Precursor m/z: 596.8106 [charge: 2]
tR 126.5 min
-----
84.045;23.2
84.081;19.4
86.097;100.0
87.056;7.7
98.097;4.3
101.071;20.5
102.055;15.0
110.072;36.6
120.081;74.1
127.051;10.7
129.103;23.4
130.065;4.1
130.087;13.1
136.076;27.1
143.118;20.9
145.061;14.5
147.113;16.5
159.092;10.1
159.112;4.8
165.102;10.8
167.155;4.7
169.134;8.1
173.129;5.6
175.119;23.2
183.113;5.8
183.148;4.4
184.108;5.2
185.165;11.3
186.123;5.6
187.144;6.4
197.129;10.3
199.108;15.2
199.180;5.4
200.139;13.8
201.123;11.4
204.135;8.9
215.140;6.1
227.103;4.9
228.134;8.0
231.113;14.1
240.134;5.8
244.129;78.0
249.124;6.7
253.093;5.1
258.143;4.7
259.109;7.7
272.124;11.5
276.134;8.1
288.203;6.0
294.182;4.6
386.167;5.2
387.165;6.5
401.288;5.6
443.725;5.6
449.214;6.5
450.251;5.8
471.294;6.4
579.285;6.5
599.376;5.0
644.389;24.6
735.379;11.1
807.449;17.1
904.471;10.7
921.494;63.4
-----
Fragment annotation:
* 86.10 = Imm-L/I
* 244.13 = a2
* 921.49 = y7
* 136.08 = Imm-Y
* 644.39 = y5
* 175.12 = y1
* 807.45 = y6
* 145.06 = a1
* 272.12 = b2
* 904.47 = y7-17
* 159.09 = Imm-W
* 87.06 = Imm-N
* 288.20 = y2
* 401.29 = y3
* 386.17 = b3
What it could be:
* (cam)-DVNYGWLIR (prob. 60%)
* D(cam)VNYGWLIR (prob. 10%)
Measured neutral mass: 1191.607 Da

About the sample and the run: Origin (species): Mus musculus. Experimental condition: genotype: wild type. Proteolysis: trypsin. Measured on Q Exactive Plus (HCD).